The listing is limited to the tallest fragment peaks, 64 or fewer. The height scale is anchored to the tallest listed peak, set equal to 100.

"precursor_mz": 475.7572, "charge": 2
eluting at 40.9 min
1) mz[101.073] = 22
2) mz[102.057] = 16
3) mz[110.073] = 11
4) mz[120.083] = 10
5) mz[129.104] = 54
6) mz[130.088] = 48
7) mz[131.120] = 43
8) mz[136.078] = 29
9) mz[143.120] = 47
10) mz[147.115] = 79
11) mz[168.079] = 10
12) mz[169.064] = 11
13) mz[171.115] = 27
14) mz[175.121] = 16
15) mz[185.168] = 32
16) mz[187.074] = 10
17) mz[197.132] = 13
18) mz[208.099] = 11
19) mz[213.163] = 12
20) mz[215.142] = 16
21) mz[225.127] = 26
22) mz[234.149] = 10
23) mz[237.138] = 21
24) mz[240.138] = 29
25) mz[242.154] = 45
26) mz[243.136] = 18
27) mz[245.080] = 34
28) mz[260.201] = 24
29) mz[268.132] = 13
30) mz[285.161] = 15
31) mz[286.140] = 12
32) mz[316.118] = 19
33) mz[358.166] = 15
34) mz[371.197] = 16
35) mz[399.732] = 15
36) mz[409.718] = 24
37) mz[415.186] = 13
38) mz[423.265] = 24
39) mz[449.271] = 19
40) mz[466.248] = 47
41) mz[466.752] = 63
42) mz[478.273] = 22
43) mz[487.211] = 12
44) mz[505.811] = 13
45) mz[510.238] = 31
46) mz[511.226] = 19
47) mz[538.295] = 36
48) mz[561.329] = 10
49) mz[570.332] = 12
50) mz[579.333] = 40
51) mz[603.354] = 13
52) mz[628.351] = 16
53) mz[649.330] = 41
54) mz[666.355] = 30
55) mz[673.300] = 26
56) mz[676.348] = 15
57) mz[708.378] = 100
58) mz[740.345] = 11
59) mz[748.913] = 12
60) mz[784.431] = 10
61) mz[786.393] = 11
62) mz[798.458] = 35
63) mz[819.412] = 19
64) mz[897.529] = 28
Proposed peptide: QGVQDYLK 0.99
Modified residues: none
Calculated mass: 949.4869 Da
Mass error: +13.6 ppm
Intensity explained: 37%
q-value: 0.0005
Organism: Brochothrix thermosphacta
Measured neutral mass: 949.500 Da
Peak identities: 101.073 -> a1; 129.104 -> y1-H2O; 130.088 -> y1-NH3; 136.078 -> Y immonium; 147.115 -> y1; 168.079 -> b2-H2O; 169.064 -> b2-NH3; 260.201 -> y2; 268.132 -> b3-NH3; 285.161 -> b3; 423.265 -> y3; 466.752 -> parent-H2O++; 510.238 -> b5-H2O; 511.226 -> b5-NH3; 538.295 -> y4; 649.330 -> y5-NH3; 666.355 -> y5; 673.300 -> b6-H2O; 786.393 -> b7-H2O

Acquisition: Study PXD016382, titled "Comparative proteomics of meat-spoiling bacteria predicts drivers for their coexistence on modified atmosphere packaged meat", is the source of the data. Experimental condition: material: bacterial cells; medium: meat simulation medium; time: exponential growth phase. Protease: trypsin. Setup: Q Exactive HF-X, HCD.